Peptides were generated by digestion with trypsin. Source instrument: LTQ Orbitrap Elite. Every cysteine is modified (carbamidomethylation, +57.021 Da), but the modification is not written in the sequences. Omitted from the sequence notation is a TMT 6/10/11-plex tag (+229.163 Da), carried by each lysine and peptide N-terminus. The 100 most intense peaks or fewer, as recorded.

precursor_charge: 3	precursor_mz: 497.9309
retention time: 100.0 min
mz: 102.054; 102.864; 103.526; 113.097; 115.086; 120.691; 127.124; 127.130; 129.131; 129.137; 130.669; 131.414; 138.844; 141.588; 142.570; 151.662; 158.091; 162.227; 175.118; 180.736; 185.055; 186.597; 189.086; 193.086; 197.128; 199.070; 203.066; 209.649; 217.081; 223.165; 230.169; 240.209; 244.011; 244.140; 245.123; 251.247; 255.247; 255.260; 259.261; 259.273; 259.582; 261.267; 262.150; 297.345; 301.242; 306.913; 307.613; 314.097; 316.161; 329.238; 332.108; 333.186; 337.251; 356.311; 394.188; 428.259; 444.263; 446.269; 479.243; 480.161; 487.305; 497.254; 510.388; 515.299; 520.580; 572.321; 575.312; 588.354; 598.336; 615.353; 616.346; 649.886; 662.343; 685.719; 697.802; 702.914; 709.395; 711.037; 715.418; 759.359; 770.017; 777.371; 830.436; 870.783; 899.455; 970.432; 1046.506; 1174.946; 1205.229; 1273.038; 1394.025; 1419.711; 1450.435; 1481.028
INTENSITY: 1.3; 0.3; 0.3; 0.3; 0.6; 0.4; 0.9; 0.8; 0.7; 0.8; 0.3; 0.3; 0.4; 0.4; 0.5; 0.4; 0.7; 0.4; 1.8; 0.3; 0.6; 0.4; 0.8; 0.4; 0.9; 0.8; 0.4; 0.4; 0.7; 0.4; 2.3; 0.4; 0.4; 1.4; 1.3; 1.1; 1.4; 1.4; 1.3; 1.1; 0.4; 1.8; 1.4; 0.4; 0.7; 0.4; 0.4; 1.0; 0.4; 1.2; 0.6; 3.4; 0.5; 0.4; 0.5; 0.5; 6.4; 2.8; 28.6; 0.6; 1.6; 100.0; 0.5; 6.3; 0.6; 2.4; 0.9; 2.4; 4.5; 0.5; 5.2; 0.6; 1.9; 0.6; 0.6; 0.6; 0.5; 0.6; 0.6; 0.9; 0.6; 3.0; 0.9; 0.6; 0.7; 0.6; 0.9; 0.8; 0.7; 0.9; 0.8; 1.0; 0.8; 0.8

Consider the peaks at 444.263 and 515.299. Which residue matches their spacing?
The gap is 71.036, which matches alanine (A), residue mass 71.037.

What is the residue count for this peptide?
It contains 12 residues.

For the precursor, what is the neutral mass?
Evaluating 3 × (m/z − 1.00728) gives 1490.771 Da.

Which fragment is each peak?
444.263: b2, 515.299: b3, 616.346: b4, 598.336: b4-H2O, 333.186: y3, 777.371: y7, 446.269: y4, 588.354: a4, 230.169: whole tag, 662.343: y6, 175.118: y1, 487.305: a3, 244.140: y2-H2O, 262.150: y2, 102.054: immonium E, 245.123: y2-NH3, 329.238: b1, 314.097: int(DSE-H2O), 759.359: y7-H2O, 127.124: reporter, 1046.506: b8, 830.436: b6, 575.312: y5, 127.130: reporter, 129.137: reporter, 158.091: y1-NH3, 129.131: reporter, 899.455: b7-H2O, 301.242: a1, 715.418: b5, 332.108: int(DSE), 428.259: y4-H2O, 316.161: y3-NH3

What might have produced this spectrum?
VDATVDSELASR (confident)